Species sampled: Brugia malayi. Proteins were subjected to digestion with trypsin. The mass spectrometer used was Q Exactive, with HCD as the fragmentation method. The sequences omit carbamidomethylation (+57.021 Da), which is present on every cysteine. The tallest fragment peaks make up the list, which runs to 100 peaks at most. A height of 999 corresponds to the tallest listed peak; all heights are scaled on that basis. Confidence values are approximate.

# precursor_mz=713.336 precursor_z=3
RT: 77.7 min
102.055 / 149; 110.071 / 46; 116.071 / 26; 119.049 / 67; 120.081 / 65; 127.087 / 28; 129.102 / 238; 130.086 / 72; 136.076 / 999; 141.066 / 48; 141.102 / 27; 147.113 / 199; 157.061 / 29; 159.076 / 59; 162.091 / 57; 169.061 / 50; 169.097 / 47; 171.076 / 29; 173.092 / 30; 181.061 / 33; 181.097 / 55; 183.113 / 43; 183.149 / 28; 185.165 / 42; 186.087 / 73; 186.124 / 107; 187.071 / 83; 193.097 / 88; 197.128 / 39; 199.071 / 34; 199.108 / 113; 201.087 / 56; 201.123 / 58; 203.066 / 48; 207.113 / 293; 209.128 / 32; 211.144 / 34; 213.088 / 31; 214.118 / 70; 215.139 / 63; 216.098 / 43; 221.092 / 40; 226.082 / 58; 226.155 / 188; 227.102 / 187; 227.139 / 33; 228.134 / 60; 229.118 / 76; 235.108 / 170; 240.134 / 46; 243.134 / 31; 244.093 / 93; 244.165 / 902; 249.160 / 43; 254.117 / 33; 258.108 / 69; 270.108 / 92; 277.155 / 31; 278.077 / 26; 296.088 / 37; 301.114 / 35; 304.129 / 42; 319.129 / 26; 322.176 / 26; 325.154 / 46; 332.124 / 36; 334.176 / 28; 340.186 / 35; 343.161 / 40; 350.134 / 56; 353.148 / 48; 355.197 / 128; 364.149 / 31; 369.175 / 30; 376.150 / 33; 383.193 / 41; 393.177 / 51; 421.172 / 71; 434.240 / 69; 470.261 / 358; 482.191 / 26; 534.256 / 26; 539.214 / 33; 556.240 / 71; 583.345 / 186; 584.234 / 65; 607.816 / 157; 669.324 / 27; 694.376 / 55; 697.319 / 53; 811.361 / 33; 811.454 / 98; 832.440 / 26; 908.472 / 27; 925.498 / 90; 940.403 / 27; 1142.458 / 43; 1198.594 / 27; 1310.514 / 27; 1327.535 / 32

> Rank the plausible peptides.
YAEGYLNESDANVELPEPK, 0.99

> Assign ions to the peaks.
y(1) (147.11), y(2) (244.17), y(4) (470.26), y(5) (583.35), y(7) (811.45), y(8) (925.50), y(11) (1198.59), b(2) (235.11), b(3) (364.15), b(4) (421.17), b(5) (584.23), b(6) (697.32), b(7) (811.36), b(8) (940.40), b(10) (1142.46), b(12) (1327.54), y(1)-H2O (129.10), y(1)-NH3 (130.09), y(2)-H2O (226.16), y(2)-NH3 (227.14), y(3)-H2O (355.20), y(6)-H2O (694.38), y(8)-NH3 (908.47), b(12)-NH3 (1310.51), a(2) (207.11), a(4) (393.18), a(5) (556.24), a(6) (669.32), int. EG-CO (159.08), int. EG-H2O (169.06), int. AE-CO (173.09), int. LP-CO (183.15), int. AN (186.09), int. NV-CO (186.12), int. EG (187.07), int. GY-CO (193.10), int. PE-CO (199.11), int. AE (201.09), int. VE-CO (201.12), int. SD (203.07), int. LP (211.14), int. NV (214.12), int. EL-CO (215.14), int. NE-CO (216.10), int. GY (221.09), int. NE-H2O (226.08), int. PE (227.10), int. LN (228.13), int. VE (229.12), int. EL (243.13), int. NE (244.09), int. YL-CO (249.16), int. AEG (258.11), int. YL (277.16), int. DAN (301.11), int. ELP-H2O (322.18), int. EGY-H2O (332.12), int. GYL (334.18), int. ELP (340.19), int. NVE (343.16), int. EGY (350.13), imm E (102.06), imm Y (136.08)

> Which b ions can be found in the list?
b2, b3, b4, b5, b6, b7, b8, b10 and b12.

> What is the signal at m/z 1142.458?
The peak at m/z 1142.458 is b(10): the first 10 residues (YAEGYLNESD), charge 1+.